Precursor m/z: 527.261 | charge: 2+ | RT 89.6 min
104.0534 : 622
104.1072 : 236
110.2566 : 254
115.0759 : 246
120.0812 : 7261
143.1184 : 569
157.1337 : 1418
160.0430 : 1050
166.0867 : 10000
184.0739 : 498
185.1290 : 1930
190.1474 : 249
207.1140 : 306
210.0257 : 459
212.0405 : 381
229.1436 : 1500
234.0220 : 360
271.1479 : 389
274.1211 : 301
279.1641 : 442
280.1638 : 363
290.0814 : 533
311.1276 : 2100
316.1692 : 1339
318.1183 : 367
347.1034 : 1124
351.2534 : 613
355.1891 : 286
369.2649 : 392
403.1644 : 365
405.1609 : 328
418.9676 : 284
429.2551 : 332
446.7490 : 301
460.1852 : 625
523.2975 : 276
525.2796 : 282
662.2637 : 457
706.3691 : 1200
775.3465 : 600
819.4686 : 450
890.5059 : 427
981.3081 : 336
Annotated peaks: y1 = 166.0867, b2 = 185.1290, b3 = 316.1692, b4 = 429.2551, b7 = 775.3465, a2 = 157.1337, internal-LC[Carbamidomethyl] = 274.1211, internal-C[Carbamidomethyl]E = 290.0814, internal-C[Carbamidomethyl]EG = 347.1034, internal-LC[Carbamidomethyl]E = 403.1644, internal-MLC[Carbamidomethyl] = 405.1609, internal-LC[Carbamidomethyl]EG = 460.1852, immonium M = 104.0534, immonium F = 120.0812
Assignment: ALMLC[Carbamidomethyl]EGLF
Match probability: 98%
Calculated monoisotopic mass: 1052.5035 Da; Explained intensity: 64%; From protein: Galectin-3-binding protein (LGALS3BP, Q08380); Protein positions: 522-530; Neutral mass: 1052.507 Da; Termini: one end was not made by the enzyme; Stretches of unproven order: A1-L2, C5-G7

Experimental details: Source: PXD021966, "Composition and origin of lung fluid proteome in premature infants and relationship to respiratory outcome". Sample origin: Homo sapiens. The sample: material: tracheal aspirate; clinical group: intubated premature infant with lung injury. Digest: trypsin. The measurements used Q Exactive as the mass spectrometer and HCD for fragmentation.